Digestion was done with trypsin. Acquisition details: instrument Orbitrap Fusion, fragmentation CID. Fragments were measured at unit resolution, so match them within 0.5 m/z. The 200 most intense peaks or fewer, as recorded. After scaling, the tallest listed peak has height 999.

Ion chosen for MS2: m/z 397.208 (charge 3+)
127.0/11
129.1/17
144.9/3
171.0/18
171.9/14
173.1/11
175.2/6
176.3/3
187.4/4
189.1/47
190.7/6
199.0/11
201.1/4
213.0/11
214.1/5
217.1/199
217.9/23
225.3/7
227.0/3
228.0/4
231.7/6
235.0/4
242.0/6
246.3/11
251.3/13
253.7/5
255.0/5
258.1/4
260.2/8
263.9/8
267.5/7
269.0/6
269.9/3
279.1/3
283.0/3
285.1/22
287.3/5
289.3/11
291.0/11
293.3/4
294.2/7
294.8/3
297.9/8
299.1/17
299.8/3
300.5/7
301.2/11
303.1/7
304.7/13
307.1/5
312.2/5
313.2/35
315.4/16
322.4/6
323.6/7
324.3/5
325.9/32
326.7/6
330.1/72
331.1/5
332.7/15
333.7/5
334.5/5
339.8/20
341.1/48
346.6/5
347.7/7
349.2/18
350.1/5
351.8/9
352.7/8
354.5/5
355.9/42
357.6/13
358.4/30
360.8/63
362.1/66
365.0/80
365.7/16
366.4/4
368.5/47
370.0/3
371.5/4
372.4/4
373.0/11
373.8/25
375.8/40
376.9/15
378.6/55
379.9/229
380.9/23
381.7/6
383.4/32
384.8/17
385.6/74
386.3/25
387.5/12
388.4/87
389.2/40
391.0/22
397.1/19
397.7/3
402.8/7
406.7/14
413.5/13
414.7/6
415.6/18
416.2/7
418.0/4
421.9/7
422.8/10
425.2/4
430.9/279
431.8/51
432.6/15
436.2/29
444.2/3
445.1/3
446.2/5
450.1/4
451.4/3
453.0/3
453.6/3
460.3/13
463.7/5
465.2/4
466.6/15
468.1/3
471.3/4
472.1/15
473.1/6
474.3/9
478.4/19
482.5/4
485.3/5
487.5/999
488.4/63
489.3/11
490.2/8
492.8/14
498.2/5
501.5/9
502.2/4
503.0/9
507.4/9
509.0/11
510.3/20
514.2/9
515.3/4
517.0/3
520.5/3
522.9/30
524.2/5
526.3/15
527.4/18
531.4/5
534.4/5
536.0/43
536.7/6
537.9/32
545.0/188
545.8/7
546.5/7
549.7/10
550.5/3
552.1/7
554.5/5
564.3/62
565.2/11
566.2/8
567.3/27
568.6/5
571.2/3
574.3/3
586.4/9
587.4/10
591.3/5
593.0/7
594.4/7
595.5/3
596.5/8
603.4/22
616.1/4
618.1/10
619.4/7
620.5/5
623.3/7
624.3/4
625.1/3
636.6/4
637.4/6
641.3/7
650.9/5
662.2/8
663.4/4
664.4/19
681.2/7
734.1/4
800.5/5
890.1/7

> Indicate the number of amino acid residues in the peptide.
Number of residues: 10.

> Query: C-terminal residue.
R, arginine.

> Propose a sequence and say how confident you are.
TDLTRDQANR
Match probability: 99%

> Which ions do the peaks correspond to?
487.5 [y8^2], 430.9 [y7^2], 379.9 [y6^2], 217.1 [b2], 545.0 [y9^2], 330.1 [b3], 189.1 [a2], 603.4 [y5]